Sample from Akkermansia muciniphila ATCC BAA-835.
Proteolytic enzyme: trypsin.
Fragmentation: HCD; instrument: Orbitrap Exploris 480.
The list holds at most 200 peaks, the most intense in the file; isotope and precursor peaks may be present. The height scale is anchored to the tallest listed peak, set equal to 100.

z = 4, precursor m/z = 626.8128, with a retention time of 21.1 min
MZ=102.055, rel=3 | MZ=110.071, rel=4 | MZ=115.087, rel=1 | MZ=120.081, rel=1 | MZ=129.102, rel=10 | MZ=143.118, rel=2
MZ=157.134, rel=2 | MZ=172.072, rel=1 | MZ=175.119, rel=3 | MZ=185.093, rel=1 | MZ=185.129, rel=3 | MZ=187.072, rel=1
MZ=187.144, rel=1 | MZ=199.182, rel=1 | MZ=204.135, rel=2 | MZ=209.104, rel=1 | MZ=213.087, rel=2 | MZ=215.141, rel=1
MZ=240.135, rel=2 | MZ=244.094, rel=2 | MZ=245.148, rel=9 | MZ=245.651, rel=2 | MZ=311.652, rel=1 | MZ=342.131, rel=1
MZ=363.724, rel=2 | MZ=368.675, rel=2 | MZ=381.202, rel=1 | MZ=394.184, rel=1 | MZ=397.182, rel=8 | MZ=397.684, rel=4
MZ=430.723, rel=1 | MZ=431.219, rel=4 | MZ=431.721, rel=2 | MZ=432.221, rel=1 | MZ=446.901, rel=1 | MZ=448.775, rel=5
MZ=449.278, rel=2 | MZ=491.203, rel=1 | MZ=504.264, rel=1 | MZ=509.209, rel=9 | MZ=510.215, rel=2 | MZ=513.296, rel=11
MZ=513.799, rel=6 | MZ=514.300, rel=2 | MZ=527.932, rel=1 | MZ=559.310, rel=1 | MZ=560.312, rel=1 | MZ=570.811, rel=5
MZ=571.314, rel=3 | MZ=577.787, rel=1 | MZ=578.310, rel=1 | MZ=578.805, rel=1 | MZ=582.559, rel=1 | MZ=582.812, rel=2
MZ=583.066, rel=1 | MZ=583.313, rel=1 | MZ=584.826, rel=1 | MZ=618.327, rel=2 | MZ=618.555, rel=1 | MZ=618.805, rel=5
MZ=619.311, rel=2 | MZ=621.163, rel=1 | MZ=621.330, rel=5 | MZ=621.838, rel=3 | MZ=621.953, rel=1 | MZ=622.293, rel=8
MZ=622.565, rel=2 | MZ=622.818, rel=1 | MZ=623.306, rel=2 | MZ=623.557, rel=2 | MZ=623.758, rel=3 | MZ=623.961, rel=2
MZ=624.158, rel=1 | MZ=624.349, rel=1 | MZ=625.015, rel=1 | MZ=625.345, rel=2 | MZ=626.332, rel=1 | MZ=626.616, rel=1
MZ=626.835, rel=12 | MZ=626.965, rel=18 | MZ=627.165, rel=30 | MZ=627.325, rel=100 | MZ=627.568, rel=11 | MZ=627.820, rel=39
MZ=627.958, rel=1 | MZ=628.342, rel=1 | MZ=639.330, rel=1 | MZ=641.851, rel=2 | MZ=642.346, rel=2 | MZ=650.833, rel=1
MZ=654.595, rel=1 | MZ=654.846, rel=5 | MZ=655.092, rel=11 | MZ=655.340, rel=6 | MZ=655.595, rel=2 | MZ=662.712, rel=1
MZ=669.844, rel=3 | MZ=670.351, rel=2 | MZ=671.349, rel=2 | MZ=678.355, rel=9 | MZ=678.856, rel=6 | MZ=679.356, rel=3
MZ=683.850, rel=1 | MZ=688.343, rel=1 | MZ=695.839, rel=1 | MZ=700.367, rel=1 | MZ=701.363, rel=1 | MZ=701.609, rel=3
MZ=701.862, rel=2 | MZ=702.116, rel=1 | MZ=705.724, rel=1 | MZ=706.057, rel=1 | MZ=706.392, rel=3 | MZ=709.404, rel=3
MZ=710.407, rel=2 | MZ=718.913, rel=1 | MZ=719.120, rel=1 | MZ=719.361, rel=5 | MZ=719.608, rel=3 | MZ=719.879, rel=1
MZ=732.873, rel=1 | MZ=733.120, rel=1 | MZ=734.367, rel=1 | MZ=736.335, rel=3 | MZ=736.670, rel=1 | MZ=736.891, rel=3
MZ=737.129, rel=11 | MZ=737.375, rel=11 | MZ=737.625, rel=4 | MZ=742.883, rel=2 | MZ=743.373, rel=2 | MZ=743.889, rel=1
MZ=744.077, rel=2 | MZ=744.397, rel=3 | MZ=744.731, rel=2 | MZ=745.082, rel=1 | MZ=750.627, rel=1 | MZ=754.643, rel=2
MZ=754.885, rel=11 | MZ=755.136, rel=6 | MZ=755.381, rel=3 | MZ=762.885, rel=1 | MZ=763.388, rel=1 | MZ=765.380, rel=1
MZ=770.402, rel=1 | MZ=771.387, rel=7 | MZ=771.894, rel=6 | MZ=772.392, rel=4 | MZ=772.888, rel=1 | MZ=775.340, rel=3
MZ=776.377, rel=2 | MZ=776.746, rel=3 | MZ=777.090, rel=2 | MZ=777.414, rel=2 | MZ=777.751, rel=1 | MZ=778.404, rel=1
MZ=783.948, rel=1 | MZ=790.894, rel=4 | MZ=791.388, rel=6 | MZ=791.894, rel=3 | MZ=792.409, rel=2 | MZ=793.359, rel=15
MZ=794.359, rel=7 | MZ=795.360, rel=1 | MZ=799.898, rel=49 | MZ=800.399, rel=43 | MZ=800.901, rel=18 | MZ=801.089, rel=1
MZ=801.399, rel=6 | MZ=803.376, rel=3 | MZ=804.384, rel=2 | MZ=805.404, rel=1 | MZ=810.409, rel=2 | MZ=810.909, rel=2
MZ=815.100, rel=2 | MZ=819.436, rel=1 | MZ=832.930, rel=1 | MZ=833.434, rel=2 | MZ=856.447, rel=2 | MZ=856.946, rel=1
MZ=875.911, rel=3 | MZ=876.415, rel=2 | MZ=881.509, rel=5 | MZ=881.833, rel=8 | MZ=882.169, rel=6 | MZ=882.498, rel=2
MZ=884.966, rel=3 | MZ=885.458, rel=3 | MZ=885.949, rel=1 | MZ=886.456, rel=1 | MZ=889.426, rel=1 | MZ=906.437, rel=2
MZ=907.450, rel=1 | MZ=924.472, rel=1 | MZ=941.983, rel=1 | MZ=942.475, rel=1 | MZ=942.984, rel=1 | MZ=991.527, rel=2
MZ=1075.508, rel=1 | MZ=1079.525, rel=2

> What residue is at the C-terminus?
Arginine, R.

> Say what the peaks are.
102.055 imm E, 110.071 imm H, 172.072 internal-NG, 175.119 y1, 187.072 internal-GE, 209.104 b2, 244.094 internal-QD, 311.652 b6²⁺, 363.724 y7²⁺, 368.675 b7²⁺, 394.184 b4, 397.182 b8²⁺, 397.684 b8²⁺ iso1, 448.775 y9²⁺, 449.278 y9²⁺ iso1, 491.203 b5-H2O, 509.209 b5, 510.215 b5 iso1, 513.296 y10²⁺, 513.799 y10²⁺ iso1, 514.300 y10²⁺ iso2, 570.811 y11²⁺, 571.314 y11²⁺ iso1, 621.330 y12²⁺, 621.838 y12²⁺ iso1, 622.293 b6, 622.565 p-NH3⁴⁺, 622.818 p-NH3⁴⁺ iso1, 669.844 y13-NH3²⁺, 670.351 y13-NH3²⁺ iso1, 678.355 y13²⁺, 678.856 y13²⁺ iso1, 679.356 y13²⁺ iso2, 709.404 y7-NH3, 710.407 y7-NH3 iso1, 734.367 y14-NH3²⁺, 736.335 b7, 742.883 y14²⁺, 762.885 y15-NH3²⁺, 763.388 y15-NH3²⁺ iso1, 771.387 y15²⁺, 771.894 y15²⁺ iso1, 772.392 y15²⁺ iso2, 772.888 y15²⁺ iso3, 775.340 b8-H2O, 790.894 y16-H2O²⁺, 791.388 y16-NH3²⁺, 791.894 y16-NH3²⁺ iso1, 793.359 b8, 794.359 b8 iso1, 795.360 b8 iso2, 799.898 y16²⁺, 800.399 y16²⁺ iso1, 800.901 y16²⁺ iso2, 801.399 y16²⁺ iso3, 856.447 y17²⁺, 856.946 y17²⁺ iso1, 884.966 y18²⁺, 889.426 b9-NH3, 906.437 b9, 941.983 y19²⁺

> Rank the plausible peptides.
HAGQDLNGIGGENTDEGLPVRAAGR [99%]

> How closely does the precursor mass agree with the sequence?
The error is +2.3 ppm relative to the theoretical m/z of 626.8114.

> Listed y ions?
y1, y7, y9, y10, y11, y12, y13, y14, y15, y16, y17, y18 and y19.